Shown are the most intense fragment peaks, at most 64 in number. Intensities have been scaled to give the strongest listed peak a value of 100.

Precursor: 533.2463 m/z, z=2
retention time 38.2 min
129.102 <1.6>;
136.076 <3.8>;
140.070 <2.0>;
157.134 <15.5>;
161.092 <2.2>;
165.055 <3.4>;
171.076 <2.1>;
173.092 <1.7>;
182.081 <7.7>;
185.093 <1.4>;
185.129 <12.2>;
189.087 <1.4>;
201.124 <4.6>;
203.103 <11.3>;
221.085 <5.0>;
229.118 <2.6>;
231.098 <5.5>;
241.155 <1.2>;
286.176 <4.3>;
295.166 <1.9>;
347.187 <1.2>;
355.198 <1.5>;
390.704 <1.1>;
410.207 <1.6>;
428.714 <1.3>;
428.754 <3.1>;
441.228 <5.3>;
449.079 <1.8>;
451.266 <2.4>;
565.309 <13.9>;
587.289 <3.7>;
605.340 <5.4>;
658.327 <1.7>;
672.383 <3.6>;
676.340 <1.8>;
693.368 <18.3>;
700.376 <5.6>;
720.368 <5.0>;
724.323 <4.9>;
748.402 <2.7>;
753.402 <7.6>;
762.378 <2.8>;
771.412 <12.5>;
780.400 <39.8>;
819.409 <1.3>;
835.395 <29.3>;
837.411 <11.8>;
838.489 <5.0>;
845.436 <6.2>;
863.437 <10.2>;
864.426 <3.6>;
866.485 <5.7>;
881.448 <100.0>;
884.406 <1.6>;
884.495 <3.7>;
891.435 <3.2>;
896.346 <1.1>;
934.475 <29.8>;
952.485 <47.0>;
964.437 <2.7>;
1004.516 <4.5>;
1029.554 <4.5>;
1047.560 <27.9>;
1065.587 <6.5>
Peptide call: TEDDGRPIY
Confidence in the match: fairly high
Modified residues: none
Error: +0.6 ppm
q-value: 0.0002
Protein's organism: Homo sapiens
Observed mass: 1064.478 Da
Peaks accounted for:
- y1, 182.08
- y2, 295.17
- y5, 605.34
- y6, 720.37
- y7, 835.40
- y8, 964.44
- b2, 231.10
- b8, 884.41
- a2, 203.10
- Imm-Y, 136.08
Another precursor seems to contribute: IATSQNRIY (2+), giving b2 185.13, b3 286.18, y3 451.27, y4 565.31, y5 693.37, b7 771.41, y6 780.40, y7 881.45, b8 884.50, y8 952.49

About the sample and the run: Organism of origin: Homo sapiens. Sample conditions: material: primary tumor tissue (colon); clinical group: colorectal signet ring cell carcinoma; extract: HLA class I peptides (W6/32 immunoprecipitation). Sample preparation did not include digestion with a protease. Acquired on Orbitrap Ascend.